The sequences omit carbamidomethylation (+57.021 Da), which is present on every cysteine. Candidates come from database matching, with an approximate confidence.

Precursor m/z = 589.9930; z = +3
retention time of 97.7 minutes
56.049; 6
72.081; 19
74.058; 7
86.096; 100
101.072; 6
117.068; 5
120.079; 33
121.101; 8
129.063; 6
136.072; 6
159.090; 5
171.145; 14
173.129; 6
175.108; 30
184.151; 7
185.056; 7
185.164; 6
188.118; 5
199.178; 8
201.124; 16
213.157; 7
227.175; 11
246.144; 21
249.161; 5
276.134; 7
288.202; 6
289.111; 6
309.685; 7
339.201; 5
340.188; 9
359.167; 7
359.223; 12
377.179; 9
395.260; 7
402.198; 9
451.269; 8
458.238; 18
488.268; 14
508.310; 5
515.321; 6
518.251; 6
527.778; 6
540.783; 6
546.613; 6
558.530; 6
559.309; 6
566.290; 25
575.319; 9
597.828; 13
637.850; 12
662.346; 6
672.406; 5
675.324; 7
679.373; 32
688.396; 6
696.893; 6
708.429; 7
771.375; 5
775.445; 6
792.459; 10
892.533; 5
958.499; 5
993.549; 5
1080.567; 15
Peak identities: {"288.20": "y2", "451.27": "y3", "566.29": "y4", "679.37": "y5", "340.19": "y5^2+", "792.46": "y6", "993.55": "y9", "1080.57": "y10", "540.78": "y10^2+", "276.13": "b3", "377.18": "b4", "575.32": "b6", "688.40": "b7", "775.45": "b8", "662.35": "y5-NH3", "488.27": "y9-H2O^2+", "637.85": "y12-H2O^2+", "359.17": "b4-H2O", "458.24": "b5-H2O", "958.50": "b11-H2O", "101.07": "a2", "173.13": "int TV-CO", "199.18": "int LI-CO", "201.12": "int TV", "227.18": "int LI", "289.11": "int SGGS", "72.08": "imm. V", "86.10": "imm. L/I", "120.08": "imm. F"}
Peptide matches:
#1 GAFTVVLSGGSLIDYLR (near certain, 99%)
Modifications: none | Formula: C81H130N20O24 | Precursor error: +0.3 ppm | Cleavages seen: 10 of 16 | Protein match: Probable 6-phosphogluconolactonase (L484_001657, W9QUG6) | Observed mass: 1766.957 Da

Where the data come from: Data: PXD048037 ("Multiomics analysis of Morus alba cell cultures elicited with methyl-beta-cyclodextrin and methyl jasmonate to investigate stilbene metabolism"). organism=Morus alba. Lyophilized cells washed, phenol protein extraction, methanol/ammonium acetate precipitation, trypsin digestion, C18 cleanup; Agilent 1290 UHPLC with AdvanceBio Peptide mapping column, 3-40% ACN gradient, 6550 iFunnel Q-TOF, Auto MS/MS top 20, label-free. Experimental condition: material: suspension culture cells; extract: total protein, phenol extraction, tryptic digest. Enzymatic digestion was performed using trypsin. How were the spectra acquired? On 6550 iFunnel Q-TOF LC/MS, using CID.